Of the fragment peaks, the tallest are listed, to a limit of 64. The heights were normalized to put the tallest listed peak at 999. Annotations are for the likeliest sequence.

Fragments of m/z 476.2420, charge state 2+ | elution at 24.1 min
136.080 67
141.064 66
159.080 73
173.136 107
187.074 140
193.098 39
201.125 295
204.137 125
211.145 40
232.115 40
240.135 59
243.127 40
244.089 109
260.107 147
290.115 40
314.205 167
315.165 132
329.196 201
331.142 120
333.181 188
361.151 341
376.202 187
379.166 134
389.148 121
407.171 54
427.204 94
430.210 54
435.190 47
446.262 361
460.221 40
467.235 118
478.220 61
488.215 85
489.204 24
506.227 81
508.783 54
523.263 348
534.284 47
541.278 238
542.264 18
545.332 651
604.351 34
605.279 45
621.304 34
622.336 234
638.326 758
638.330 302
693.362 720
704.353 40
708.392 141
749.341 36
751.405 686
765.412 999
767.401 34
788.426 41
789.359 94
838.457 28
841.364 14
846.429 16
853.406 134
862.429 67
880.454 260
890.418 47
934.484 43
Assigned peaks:
204.14,y2
333.18,y3
446.26,y4
545.33,y5
708.39,y6
765.41,y7
880.45,y8
187.07,b2
244.09,b3
506.23,b5
315.17,y3-H2O
862.43,y8-H2O
389.15,b4-H2O
488.22,b5-H2O
467.24,p-H2O²⁺
435.19,internal-DGYV
ID: ADGYVLEGK (prob. 0.99)
PTMs: none
Matched intensity: 36%
Backbone bonds with an ion: 7 of 8
Order not fixed by the main ion series: G8-K9

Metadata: Proteolysis was carried out with trypsin.